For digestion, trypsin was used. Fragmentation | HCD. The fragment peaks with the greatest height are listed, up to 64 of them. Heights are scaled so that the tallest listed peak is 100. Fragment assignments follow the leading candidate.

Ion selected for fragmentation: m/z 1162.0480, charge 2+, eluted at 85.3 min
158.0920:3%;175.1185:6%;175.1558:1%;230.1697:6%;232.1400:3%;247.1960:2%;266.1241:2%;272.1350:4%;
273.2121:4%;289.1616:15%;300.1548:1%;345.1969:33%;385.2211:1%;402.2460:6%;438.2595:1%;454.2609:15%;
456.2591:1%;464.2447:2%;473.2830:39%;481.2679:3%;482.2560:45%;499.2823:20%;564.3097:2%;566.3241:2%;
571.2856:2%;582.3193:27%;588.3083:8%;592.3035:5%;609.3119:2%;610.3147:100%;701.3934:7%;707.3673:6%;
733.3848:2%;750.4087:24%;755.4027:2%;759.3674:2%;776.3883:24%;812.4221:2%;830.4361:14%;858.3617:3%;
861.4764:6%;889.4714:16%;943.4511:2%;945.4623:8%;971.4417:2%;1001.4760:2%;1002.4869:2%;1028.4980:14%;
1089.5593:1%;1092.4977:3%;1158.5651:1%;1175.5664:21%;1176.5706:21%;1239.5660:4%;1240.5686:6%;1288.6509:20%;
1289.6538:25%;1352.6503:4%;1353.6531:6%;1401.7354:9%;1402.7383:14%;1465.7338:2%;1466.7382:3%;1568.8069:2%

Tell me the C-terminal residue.
Arginine, written R.

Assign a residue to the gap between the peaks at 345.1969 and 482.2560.
Observed difference: 137.0591. Matching residue: histidine (H). Residue mass: 137.0589.

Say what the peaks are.
b3+ = 610.31, b2+ = 482.26, y5+ = 473.28, b1+ = 345.20, a3+ = 582.32, y12-CH4SO+ isotope = 1289.65, y11-CH4SO+ isotope = 1176.57, y11-CH4SO+ = 1175.57, y12-CH4SO+ = 1288.65, y3+ = 289.16, a2+ = 454.26, y13-CH4SO+ isotope = 1402.74, y10-CH4SO+ = 1028.50, y8+ = 830.44, y13-CH4SO+ = 1401.74, y9+ = 945.46, y6+ = 588.31, y7+ = 701.39, whole tag = 230.17, b4+ = 707.37, y11+ isotope = 1240.57, y1+ = 175.12, y4+ = 402.25, y12+ isotope = 1353.65, b3-H2O+ = 592.30, y11+ = 1239.57, y3-NH3+ = 272.14, y12+ = 1352.65, y2+ = 232.14, y1-NH3+ = 158.09, y10+ = 1092.50, b5+ = 858.36, b6+ = 971.44, internal-HQ = 266.12, b2-H2O+ = 464.24, a6+ = 943.45, y8-H2O+ = 812.42, y6-NH3+ = 571.29, y13+ = 1465.73, y5-NH3+ = 456.26, y4-NH3+ = 385.22, internal-IDA = 300.15

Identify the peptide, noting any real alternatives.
{"(+229.16)-DHQPC(+47.98)IIFM(+15.99)DEIDAIGGR": 0.90}

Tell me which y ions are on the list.
y1, y2, y3, y4, y5, y6, y7, y8, y9, y10, y11, y12 and y13.